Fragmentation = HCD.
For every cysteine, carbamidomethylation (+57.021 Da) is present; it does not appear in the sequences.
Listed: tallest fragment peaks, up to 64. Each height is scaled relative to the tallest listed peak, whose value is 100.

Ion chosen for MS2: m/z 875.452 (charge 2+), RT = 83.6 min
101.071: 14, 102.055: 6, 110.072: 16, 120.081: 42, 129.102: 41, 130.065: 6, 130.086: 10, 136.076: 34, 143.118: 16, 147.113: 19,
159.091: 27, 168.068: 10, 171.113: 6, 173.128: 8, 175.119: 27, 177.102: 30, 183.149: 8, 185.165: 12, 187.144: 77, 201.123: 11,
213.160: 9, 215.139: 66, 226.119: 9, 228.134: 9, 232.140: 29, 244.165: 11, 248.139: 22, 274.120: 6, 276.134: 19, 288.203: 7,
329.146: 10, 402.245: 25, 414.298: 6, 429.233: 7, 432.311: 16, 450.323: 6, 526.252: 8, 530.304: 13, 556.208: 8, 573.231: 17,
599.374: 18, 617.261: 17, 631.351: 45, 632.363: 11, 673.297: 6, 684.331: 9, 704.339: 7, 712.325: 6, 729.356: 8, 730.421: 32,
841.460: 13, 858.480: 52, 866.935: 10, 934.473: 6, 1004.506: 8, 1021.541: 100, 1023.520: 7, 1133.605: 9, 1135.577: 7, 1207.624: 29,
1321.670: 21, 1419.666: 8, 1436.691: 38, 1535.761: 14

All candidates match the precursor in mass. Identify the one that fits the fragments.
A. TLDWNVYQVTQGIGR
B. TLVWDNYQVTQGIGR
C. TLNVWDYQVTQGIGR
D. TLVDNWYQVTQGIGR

The answer is D.

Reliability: 99%
Ions assigned: imm Q at 101.071, imm Y at 136.076, int. GI-CO at 143.118, imm W at 159.091, int. GI at 171.113, int. VT-CO at 173.128, y1 at 175.119, int. LV-CO at 185.165, a2 at 187.144, int. VT at 201.123, int. LV at 213.160, b2 at 215.139, int. QV at 228.134, y2 at 232.140, int. VDN at 329.146, y4 at 402.245, b4 at 429.233, b5-NH3 at 526.252, y5 at 530.304, y6 at 631.351, b6-NH3 at 712.325, b6 at 729.356, y7 at 730.421, y8-NH3 at 841.460, y8 at 858.480, prec-NH3(2+) at 866.935, y9-NH3 at 1004.506, y9 at 1021.541, y10 at 1207.624, y11 at 1321.670, y12-NH3 at 1419.666, y12 at 1436.691, y13 at 1535.761